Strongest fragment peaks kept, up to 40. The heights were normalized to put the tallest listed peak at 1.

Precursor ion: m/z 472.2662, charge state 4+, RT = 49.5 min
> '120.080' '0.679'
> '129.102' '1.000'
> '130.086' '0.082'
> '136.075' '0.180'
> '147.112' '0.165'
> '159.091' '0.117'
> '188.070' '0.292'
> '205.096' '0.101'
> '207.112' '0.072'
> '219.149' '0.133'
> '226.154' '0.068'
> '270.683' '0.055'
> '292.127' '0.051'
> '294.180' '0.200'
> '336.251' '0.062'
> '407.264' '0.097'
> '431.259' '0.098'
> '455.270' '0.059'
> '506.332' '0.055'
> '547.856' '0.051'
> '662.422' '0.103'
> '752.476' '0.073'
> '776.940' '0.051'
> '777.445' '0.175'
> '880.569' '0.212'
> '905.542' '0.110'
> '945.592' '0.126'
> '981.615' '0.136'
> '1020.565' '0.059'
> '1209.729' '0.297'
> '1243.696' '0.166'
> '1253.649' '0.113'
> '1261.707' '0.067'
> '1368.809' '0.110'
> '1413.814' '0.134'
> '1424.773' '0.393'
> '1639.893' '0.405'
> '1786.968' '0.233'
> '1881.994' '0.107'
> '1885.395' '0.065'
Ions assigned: y1 (147.112); y2 (294.180); y3 (407.264); y4 (506.332); y6 (662.422); y7 (777.445); y8 (905.542); y9 (1020.565); y11 (1261.707); y12 (1424.773); y13++ (776.940); y14 (1639.893); y15 (1786.968); y1-H2O (129.102); y1-NH3 (130.086); y11-H2O (1243.696); a2 (219.149); internal YQ (292.127); F immonium (120.080); Y immonium (136.075)
Top hit: VFSKYQLDKDGVVLFK (99%)
PTMs: none; Molecular formula: C90H140N20O24; Error: +0.4 ppm; Intensity explained: 65%; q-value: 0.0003

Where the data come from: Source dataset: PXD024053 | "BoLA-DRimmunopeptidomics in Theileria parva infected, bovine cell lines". The origin of the sample is Bos taurus. Take into account that no protease digestion was applied to these peptides.